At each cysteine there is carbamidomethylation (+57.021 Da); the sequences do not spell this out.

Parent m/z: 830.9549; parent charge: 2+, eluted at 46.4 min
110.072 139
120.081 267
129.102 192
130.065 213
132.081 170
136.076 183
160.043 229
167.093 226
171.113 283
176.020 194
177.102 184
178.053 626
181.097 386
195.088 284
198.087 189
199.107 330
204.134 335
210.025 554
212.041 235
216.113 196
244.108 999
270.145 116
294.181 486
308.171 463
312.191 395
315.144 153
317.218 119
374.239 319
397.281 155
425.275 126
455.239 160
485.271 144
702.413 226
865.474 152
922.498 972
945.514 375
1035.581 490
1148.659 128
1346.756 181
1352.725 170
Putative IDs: {"GWAPTLIGYSLQGLGK": "99%"}
Mods: none | Molecular formula: C78H121N19O21 | Precursor error: -1.9 ppm | Matched intensity: 50% | Neutral mass: 1659.895 Da | Residues the ladder does not order: G1-W2, P4-T5, S10-Q12, G15-K16
Labelled peaks: 129.102 is y1-H2O, 136.076 is Y immonium, 204.134 is y2, 216.113 is a2, 244.108 is b2, 270.145 is int(APT), 294.181 is int(PTL-H2O), 312.191 is int(PTL), 315.144 is b3, 317.218 is y3, 374.239 is y4, 425.275 is int(PTLI), 485.271 is y5-NH3, 702.413 is y7, 865.474 is y8, 922.498 is y9, 1035.581 is y10, 1148.659 is y11, 1346.756 is y13

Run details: Species of origin: Macrostomum lignano. Protein digestion was performed with trypsin. Instrument = Q Exactive; fragmentation = HCD.